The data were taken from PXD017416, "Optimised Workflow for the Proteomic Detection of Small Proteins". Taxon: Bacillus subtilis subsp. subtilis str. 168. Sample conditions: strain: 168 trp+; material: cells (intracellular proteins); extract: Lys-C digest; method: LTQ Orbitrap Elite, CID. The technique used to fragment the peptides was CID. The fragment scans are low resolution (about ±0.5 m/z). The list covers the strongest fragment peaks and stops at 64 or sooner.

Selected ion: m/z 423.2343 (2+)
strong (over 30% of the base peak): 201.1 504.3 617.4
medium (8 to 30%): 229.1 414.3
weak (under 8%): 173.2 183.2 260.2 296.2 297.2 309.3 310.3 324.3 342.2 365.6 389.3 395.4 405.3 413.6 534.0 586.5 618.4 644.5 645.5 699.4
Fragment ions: a2 201.1, b2 229.1, y2 260.2, b3-18 324.3, b3 342.2, y3 389.3, precursor-18(2+) 414.3, y4 504.3, y5 617.4, y5+i 618.4, b6 699.4
Hits:
* DLIDELK, 99%
Modified residues: none
Formula: C37H64N8O14
Calculated mass: 844.4542 Da
Mass error: -0.2 ppm
Explained intensity: 87%
Cleavages seen: 5 of 6
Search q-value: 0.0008
From protein: ESX secretion system protein YueB (yueB, O32101)
Location: 213-219
Organism: Bacillus subtilis
Precursor neutral mass: 844.454 Da
Residues the ladder does not order: D1-L2